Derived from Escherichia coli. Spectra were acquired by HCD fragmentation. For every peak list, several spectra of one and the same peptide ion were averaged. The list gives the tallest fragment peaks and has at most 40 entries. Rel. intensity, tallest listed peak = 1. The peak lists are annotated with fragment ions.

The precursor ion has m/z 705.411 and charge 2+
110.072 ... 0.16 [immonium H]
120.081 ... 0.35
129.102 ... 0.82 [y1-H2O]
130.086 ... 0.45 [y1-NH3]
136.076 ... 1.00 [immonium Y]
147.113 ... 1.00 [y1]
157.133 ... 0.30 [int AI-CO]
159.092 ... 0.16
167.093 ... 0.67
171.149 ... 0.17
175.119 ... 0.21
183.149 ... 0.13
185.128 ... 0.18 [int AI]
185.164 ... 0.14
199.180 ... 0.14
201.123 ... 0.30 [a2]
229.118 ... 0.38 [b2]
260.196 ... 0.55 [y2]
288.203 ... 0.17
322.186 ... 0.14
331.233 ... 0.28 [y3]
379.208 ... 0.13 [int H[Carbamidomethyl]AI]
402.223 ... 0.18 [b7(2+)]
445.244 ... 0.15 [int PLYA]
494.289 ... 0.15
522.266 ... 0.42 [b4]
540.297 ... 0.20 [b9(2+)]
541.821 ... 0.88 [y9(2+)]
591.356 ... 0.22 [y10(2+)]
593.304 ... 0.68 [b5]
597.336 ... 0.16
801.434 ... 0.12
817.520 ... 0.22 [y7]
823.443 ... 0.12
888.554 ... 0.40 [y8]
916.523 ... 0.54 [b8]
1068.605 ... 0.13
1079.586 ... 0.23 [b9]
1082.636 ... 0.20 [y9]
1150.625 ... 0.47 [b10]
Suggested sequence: DLVH[Carbamidomethyl]AIPLYAIK
Probability: 99%
Elemental formula: C67H108N16O17
Matched intensity: 78%
Species: Escherichia coli
Residues the ladder does not order: D1-L2, I6-P7